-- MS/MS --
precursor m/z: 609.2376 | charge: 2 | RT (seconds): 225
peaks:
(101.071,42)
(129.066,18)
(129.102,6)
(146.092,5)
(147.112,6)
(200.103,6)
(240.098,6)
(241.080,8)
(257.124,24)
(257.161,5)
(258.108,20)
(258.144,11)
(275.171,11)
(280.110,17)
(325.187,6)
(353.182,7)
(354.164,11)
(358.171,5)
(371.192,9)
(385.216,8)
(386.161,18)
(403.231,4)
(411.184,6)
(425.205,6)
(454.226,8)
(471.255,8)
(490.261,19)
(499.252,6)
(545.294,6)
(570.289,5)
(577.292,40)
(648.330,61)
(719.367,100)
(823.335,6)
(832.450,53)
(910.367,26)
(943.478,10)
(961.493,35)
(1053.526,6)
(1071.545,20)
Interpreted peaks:
280.110	a2
823.335	y7
910.367	y8
Peptide matches:
- C[Carbamidomethyl]FSC[Carbamidomethyl]NSASER (0.60)

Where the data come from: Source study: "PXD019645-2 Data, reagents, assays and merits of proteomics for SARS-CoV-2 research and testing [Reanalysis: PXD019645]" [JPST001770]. Enzyme used for proteolysis: trypsin. The experiment used Orbitrap Fusion Lumos as its mass spectrometer.